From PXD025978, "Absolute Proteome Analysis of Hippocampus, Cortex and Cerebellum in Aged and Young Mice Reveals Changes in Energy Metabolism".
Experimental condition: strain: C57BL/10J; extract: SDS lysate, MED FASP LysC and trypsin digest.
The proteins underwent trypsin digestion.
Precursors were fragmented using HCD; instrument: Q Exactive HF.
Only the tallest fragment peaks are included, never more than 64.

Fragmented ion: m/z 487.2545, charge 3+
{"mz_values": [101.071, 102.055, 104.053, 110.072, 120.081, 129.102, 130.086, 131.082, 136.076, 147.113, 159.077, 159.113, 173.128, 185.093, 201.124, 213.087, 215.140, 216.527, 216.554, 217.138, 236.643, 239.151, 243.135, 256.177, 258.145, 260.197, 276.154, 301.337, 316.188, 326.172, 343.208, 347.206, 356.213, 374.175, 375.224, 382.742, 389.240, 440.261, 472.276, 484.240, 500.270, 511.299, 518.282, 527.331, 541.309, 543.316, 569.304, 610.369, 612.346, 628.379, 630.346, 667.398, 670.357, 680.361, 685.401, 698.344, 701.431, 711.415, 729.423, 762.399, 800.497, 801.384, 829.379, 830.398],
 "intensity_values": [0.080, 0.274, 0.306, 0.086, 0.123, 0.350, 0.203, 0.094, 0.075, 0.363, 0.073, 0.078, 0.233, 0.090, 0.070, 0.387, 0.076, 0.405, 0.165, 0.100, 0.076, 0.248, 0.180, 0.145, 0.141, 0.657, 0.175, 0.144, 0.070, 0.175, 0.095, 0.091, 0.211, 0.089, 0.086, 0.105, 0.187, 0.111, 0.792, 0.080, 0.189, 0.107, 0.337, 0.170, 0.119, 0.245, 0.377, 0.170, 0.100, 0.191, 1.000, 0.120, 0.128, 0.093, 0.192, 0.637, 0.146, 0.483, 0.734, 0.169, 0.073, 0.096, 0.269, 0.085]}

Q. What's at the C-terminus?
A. It is lysine (K).

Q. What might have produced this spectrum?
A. VRPSEEMIELEK - 0.99

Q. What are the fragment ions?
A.
147.113  y1
276.154  y2
389.240  y3
518.282  y4
316.188  y5(2+)
762.399  y6
256.177  b2
440.261  b4
569.304  b5
698.344  b6
829.379  b7
129.102  y1-H2O
130.086  y1-NH3
258.145  y2-H2O
500.270  y4-H2O
239.151  b2-NH3
120.081  b2-NH3(2+)
541.309  a5
374.175  internal EMI
102.055  immonium E
104.053  immonium M
Likely interfering peptide: VSRLATTVSAPDLK/3 at m/z 486.62, with y2 260.197, b3 343.208, y3 375.224, y4 472.276, b5 527.331, y5 543.316, b6 628.379, y6 630.346, b7 729.423